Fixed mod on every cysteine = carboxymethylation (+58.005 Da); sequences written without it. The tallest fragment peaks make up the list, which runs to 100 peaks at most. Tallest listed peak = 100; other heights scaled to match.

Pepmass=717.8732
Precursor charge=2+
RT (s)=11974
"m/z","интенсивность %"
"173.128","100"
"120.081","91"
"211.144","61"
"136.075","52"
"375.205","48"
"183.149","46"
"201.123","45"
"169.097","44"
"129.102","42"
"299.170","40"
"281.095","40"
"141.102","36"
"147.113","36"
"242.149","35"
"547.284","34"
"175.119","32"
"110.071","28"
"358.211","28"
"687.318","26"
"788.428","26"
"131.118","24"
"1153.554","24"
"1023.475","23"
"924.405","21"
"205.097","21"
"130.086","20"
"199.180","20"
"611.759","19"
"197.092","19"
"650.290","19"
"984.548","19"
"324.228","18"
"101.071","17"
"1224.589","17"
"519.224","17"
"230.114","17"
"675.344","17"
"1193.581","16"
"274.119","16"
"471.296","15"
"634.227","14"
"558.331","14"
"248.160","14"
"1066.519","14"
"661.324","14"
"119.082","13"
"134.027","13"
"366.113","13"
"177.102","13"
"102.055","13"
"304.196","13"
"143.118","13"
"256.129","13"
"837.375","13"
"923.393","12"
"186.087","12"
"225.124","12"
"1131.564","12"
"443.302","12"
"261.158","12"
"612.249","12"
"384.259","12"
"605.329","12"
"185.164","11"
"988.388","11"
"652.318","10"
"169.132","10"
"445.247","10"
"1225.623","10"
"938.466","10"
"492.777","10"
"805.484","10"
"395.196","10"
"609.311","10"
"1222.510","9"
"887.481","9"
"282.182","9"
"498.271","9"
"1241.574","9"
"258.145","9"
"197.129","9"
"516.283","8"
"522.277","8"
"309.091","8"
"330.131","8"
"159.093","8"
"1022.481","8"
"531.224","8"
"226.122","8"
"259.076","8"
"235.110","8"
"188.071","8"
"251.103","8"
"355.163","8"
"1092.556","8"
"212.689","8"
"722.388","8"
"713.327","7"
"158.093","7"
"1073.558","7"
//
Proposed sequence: LPASGATDISFPMK
Estimated confidence: very likely
PTMs: none
Formula: C64H103N15O20S
Precursor mass error: +6.5 ppm
Share of listed intensity explained: 27%
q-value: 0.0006
Observed mass: 1433.732 Da
Fragment matches: F immonium (120.081); y1-H2O (129.102); y1-NH3 (130.086); y1 (147.113); a2 (183.149); b2 (211.144); int(GAT) (230.114); int(PAS) (256.129); b3 (282.182); y3 (375.205); int(ISFP) (445.247); y4 (522.277); y5 (609.311); y13-H2O^2+ (652.318); y13^2+ (661.324); y6 (722.388); y8 (938.466); y10 (1066.519); y11 (1153.554); y12 (1224.589)

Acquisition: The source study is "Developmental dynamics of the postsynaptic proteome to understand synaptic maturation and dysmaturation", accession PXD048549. Species listed for the study: Callithrix jacchus and Mus musculus. Recorded for this sample: health: normal; time: adult; extract: postsynaptic density fraction. Digestion protease: trypsin. Instrument and fragmentation method: Q Exactive HF-X, HCD.